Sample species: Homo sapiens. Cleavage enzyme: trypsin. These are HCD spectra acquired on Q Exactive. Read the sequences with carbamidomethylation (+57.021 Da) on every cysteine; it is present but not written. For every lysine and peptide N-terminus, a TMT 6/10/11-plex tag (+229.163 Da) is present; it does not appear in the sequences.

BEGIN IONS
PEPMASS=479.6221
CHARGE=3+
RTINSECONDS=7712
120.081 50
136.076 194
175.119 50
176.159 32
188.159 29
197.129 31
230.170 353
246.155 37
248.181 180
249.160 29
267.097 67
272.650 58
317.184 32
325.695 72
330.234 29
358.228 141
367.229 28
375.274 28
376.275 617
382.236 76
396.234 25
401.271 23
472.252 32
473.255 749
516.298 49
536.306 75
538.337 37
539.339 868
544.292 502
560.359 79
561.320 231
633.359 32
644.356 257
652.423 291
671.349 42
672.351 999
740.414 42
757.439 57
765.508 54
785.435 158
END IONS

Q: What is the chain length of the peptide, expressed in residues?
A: Length: 8 residues.

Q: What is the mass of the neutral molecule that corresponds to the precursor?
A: Multiplying (m/z − 1.00728) by 3 gives a neutral mass of 1435.844 Da.

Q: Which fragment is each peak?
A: 376.28 y1; 539.34 y2; 652.42 y3; 765.51 y4; 358.23 b1; 473.26 b2; 544.29 b3; 672.35 b4; 785.44 b5; 330.23 a1; 516.30 a3; 644.36 a4; 757.44 a5; 136.08 Y immonium; 230.17 tag ion

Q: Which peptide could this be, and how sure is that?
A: QDAQILYK
Confidence: 99%

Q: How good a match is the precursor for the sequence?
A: Computed m/z 479.6220, giving +0.3 ppm error.

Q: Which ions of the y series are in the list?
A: y1, y2, y3 and y4.

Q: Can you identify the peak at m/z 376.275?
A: m/z 376.275 = y1; the last residue (K), charge 1+.